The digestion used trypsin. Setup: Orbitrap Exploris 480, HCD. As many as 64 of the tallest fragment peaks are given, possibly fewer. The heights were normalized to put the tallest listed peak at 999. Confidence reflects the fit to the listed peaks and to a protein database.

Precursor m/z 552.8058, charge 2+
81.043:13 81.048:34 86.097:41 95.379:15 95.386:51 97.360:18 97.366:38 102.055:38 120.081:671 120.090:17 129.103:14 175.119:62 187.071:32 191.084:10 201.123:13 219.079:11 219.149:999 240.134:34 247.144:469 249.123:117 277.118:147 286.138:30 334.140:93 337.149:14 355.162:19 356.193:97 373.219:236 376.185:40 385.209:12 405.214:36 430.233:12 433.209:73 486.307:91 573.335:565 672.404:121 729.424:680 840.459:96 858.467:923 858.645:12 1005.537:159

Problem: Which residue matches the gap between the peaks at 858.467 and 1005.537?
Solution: The residue mass of phenylalanine (F) is 147.068, which matches the gap of 147.070.

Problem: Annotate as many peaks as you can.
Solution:
175.119,y1
373.219,y3
486.307,y4
573.335,y5
672.404,y6
729.424,y7
858.467,y8
1005.537,y9
247.144,b2
376.185,b3
433.209,b4
356.193,y3-NH3
840.459,y8-H2O
219.149,a2
405.214,a4
187.071,int. EG
201.123,int. SL
249.123,int. FE-CO
277.118,int. FE
286.138,int. EGV
334.140,int. FEG
86.097,imm(L/I)
102.055,imm(E)
120.081,imm(F)

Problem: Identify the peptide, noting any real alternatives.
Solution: VFEGVSLPTR - 0.99

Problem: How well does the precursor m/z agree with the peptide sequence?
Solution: Theory gives m/z 552.8060; the error is then -0.4 ppm.